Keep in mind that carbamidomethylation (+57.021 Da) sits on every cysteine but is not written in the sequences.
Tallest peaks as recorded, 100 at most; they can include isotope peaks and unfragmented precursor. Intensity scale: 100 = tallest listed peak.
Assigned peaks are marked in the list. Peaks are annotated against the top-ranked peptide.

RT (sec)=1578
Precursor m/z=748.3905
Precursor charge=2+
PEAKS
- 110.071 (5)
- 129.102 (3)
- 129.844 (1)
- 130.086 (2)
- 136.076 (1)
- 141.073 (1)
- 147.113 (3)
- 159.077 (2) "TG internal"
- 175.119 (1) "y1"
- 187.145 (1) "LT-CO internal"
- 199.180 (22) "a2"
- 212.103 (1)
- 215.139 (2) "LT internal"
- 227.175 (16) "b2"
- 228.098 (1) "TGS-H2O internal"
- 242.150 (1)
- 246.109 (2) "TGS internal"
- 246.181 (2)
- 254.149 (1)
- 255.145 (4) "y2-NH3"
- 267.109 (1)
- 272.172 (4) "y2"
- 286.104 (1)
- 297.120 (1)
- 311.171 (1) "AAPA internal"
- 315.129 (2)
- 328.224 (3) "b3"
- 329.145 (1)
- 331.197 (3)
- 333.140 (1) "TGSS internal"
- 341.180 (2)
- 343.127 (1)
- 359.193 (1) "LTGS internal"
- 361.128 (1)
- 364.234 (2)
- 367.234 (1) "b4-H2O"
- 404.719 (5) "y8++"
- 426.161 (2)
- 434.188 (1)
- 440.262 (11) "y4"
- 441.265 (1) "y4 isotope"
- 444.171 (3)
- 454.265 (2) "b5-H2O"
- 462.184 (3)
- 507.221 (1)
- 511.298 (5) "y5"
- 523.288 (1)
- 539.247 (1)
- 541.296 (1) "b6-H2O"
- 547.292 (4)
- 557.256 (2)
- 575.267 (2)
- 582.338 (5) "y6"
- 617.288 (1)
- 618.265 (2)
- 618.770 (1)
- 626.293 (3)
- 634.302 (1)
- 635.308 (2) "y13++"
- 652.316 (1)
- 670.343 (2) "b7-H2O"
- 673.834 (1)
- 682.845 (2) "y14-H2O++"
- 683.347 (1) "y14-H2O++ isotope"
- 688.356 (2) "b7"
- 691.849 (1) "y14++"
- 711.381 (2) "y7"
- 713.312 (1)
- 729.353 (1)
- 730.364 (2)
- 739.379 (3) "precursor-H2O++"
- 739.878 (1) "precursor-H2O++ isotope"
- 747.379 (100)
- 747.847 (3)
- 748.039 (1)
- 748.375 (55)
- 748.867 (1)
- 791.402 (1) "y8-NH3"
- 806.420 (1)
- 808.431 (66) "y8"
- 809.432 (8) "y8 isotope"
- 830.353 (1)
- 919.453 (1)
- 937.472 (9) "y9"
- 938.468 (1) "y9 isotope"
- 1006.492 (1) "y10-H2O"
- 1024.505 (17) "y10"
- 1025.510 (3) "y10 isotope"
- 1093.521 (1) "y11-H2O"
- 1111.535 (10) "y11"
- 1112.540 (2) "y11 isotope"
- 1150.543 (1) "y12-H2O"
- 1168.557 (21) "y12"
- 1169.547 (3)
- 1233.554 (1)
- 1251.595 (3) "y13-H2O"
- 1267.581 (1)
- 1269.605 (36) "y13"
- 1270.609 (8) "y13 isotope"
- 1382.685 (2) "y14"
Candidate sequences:
1. ILTGSSEPEAAPAPR, very high, 99%
Theoretical neutral mass: 1494.7678 Da
Precursor error: -0.9 ppm
Share of listed intensity explained: 56%
Bonds covered: 13 of 14

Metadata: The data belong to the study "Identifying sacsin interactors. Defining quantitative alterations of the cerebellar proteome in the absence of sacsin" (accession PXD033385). The study's record names Homo sapiens and Mus musculus. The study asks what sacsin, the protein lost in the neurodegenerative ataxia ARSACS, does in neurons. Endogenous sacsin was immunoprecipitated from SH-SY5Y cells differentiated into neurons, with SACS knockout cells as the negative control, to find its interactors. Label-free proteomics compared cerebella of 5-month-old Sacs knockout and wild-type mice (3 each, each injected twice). The sample: strain: C57BL/6; material: cerebellum; genotype: wild type; extract: whole tissue lysate (8 M urea); method: Orbitrap Exploris 480. Digest: trypsin. Note that fragmentation was by HCD.